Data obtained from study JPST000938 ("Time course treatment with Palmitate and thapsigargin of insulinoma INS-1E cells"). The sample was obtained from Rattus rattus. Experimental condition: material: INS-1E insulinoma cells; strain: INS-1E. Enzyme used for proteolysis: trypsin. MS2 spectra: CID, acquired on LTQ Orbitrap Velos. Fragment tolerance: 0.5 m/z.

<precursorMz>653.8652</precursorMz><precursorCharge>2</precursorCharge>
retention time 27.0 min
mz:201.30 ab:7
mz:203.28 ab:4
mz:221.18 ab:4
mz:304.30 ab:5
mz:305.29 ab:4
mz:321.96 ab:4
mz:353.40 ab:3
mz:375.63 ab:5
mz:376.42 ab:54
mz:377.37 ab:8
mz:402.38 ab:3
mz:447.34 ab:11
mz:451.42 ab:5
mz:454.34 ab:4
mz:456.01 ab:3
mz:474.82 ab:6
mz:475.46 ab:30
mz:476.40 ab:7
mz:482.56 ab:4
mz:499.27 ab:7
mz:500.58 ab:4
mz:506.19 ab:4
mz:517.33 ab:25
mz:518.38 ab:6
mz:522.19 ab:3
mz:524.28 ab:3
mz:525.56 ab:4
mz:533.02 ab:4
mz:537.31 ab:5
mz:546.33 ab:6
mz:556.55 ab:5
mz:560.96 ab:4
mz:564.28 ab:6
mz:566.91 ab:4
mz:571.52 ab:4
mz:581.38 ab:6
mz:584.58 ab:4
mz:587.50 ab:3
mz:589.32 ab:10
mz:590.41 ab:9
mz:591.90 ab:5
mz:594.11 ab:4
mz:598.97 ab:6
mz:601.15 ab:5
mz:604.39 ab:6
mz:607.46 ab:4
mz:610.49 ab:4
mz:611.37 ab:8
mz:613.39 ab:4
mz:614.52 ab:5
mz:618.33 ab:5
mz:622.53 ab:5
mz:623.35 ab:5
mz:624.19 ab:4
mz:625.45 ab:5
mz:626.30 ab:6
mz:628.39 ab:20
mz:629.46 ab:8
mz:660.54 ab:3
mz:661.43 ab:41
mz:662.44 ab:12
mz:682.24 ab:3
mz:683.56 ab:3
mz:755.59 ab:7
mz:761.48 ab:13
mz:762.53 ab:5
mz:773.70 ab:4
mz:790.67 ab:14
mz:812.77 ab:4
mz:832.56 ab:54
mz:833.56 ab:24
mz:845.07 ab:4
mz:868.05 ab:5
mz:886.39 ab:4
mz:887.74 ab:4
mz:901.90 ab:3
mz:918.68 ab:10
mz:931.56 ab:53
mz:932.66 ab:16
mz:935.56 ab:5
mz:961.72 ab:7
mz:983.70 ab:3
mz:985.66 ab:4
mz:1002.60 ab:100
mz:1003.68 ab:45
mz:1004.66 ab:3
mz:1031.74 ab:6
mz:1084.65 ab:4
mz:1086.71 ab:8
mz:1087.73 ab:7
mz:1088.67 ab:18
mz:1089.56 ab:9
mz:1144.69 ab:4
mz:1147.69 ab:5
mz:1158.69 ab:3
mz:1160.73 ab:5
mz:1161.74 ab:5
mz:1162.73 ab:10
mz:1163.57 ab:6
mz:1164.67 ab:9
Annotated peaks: 376.42 (b1+); 377.37 (b1+ isotope); 447.34 (a2+); 475.46 (b2+); 476.40 (b2+ isotope); 517.33 (y4+); 518.38 (y4+ isotope); 628.39 (y5-H2O+); 661.43 (b4+); 662.44 (b4+ isotope); 761.48 (y6+); 790.67 (b5+); 832.56 (y7+); 833.56 (y7+ isotope); 918.68 (b6+); 931.56 (y8+); 932.66 (y8+ isotope); 1031.74 (b7+)
What it could be:
1. [iTRAQ8plex]-AVAN[Deamidated]EQLTR [firm]
Mods: an iTRAQ 8-plex tag on the N-terminus and deamidation on N4
Error: -2.8 ppm
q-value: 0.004